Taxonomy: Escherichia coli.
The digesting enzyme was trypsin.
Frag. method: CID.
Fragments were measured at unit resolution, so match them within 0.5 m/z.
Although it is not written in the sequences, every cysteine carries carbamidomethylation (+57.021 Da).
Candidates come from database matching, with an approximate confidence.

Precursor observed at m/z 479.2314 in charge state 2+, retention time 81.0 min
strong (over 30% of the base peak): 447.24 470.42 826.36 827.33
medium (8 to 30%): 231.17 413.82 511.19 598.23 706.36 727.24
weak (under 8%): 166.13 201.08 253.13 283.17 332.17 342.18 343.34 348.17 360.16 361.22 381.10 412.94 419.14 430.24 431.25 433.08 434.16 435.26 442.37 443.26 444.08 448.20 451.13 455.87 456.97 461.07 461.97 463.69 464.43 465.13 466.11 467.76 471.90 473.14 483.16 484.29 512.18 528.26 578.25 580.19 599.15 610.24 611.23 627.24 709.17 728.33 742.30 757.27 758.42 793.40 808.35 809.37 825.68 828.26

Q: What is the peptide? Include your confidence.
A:
#1 AEFYSEVL | firm, 99%

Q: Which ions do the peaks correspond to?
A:
| m/z | ion |
|---|---|
| 231.17 | y2 |
| 360.16 | y3 |
| 447.24 | y4 |
| 610.24 | y5 |
| 757.27 | y6 |
| 348.17 | b3 |
| 511.19 | b4 |
| 598.23 | b5 |
| 727.24 | b6 |
| 826.36 | b7 |
| 808.35 | b7-18 |
| 483.16 | a4 |
| 470.42 | p-18^2 |
| 361.22 | y3 isotope |
| 448.20 | y4 isotope |
| 512.18 | b4 isotope |
| 599.15 | b5 isotope |
| 728.33 | b6 isotope |
| 758.42 | y6 isotope |
| 809.37 | b7-18 isotope |
| 827.33 | b7 isotope |